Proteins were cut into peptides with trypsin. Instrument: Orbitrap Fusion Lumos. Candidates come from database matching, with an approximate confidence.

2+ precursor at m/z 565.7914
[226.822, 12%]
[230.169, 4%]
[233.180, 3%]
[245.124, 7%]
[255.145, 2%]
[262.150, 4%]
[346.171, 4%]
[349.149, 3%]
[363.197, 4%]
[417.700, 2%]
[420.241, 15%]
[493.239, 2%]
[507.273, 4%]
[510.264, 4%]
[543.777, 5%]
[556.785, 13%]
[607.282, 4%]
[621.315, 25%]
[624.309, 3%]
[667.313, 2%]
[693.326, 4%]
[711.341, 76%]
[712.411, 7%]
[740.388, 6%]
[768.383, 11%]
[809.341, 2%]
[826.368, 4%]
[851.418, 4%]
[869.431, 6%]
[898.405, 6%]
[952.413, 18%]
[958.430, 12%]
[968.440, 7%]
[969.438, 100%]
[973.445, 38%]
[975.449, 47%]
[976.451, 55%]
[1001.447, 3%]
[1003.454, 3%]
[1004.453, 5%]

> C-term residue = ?
It is arginine (R).

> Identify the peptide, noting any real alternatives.
[TMTpro]-DSNFTSR
Posterior probability: 0.99

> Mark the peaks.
[(245.124, "y2-NH3+"), (262.150, "y2+"), (346.171, "y3-NH3+"), (349.149, "int. SNF"), (363.197, "y3+"), (420.241, "b1+"), (493.239, "y4-NH3+"), (507.273, "b2+"), (510.264, "y4+"), (556.785, "precursor-H2O++"), (607.282, "y5-NH3+"), (621.315, "b3+"), (624.309, "y5+"), (693.326, "y6-H2O+"), (711.341, "y6+"), (740.388, "a4+"), (768.383, "b4+"), (851.418, "b5-H2O+"), (869.431, "b5+")]

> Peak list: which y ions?
y2, y3, y4, y5 and y6.

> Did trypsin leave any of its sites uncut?
None present.

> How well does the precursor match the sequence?
The error is -0.5 ppm, given a calculated m/z of 565.7917.